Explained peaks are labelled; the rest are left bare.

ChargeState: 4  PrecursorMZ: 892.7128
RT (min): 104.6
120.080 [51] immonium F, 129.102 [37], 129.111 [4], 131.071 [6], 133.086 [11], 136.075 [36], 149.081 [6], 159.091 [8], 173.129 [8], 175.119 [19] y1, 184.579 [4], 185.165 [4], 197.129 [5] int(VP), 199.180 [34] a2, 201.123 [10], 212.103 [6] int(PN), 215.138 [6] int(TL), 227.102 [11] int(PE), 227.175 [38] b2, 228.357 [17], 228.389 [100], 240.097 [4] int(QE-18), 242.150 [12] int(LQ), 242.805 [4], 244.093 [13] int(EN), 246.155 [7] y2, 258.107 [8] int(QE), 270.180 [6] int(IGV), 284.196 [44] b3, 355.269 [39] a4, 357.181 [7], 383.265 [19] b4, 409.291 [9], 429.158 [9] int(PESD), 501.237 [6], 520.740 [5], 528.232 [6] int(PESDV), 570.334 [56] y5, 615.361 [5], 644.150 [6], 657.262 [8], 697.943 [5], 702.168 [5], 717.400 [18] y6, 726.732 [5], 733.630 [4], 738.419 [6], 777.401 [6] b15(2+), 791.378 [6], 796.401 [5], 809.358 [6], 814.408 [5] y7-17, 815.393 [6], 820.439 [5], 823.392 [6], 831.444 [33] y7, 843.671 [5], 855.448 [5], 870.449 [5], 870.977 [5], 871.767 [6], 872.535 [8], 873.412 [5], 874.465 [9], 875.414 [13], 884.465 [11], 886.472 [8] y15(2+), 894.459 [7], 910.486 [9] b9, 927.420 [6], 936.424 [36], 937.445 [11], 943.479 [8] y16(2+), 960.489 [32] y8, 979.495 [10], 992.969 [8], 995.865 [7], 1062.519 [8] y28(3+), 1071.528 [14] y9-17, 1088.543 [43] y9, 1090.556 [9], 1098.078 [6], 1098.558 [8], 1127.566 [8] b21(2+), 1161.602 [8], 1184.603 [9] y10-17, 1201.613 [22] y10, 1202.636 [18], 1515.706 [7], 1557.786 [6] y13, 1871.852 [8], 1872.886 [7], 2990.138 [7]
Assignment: LIGVPESDVEN[Deamidated]GTKLENTLQDIIQENFPNLAR
Match probability: 70%
Other contenders: LIGVPESDVENGTKLENTLQDIIQENFPNLAR at M+1, 20%
The 1 Da shift has two readings: isotope or deamidation.
Species: Homo sapiens
Neutral mass: 3566.822 Da

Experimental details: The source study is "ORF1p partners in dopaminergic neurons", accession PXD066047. Organisms in this study: Homo sapiens and Mus musculus. Sample details: material: differentiated dopaminergic neurons. Protease used: trypsin. Setup: Orbitrap Exploris 480, HCD.